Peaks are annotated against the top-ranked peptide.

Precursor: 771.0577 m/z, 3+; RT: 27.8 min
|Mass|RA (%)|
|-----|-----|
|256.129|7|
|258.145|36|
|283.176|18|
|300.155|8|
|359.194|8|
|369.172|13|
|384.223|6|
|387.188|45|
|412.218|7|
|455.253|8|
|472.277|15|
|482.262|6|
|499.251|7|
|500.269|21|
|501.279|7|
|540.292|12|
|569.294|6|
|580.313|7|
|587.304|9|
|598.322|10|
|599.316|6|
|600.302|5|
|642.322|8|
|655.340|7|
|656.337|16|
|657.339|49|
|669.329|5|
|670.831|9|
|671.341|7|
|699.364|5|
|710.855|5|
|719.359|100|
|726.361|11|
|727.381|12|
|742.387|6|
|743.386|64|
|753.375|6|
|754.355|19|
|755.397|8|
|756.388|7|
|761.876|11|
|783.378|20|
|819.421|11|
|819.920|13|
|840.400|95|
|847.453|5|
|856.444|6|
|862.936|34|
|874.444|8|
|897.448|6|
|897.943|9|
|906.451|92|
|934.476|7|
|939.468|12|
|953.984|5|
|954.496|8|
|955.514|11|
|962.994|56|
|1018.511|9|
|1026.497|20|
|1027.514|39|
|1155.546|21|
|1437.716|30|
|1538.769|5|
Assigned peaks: 256.129 (internal-TPG); 258.145 (b3); 283.176 (internal-PGK); 300.155 (internal-GLE); 359.194 (a4); 369.172 (b4-18); 384.223 (internal-TPGK); 387.188 (b4); 412.218 (internal-PGKE); 472.277 (a5); 482.262 (b5-18); 499.251 (internal-PGKES); 500.269 (b5); 540.292 (y4); 569.294 (b6-18); 587.304 (b6); 598.322 (internal-PGKESV); 642.322 (y12^2); 669.329 (y5); 670.831 (y13^2); 710.855 (y14-17^2); 719.359 (y14^2); 726.361 (y6); 727.381 (b15-18^2); 755.397 (b8-18); 756.388 (b16-17^2); 783.378 (y7); 819.421 (y16^2); 819.920 (y16^2 13C); 840.400 (y8); 856.444 (b9-18); 862.936 (y17^2); 874.444 (b9); 897.448 (y18-18^2); 897.943 (y18-17^2); 906.451 (y18^2); 939.468 (y9); 953.984 (y19-18^2); 962.994 (y19^2); 1018.511 (y20-18^2); 1026.497 (y10); 1027.514 (y20^2); 1155.546 (y11); 1437.716 (y14); 1538.769 (y15)
Matches: {"SGLELSSVTPGKESVGGGEFFAR": "99%"}
Modified residues: none | Formula: C101H159N27O35 | Monoisotopic mass: 2310.1492 Da | Bonds covered: 17 of 22 | Source protein: PilO (pilO, Q306N4) | Location: 108-130 | Organism: Myxococcus xanthus | Neutral mass: 2310.151 Da | Order not shown by the fragments: S1-L3, F20-R23

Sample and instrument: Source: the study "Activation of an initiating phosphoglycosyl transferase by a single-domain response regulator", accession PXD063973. This one is from Myxococcus xanthus DK 1622. Recorded for this sample: strain: DK1622 background; material: cells. The enzyme used for digestion was trypsin. Spectra were acquired by HCD fragmentation; the instrument was Orbitrap Exploris 480.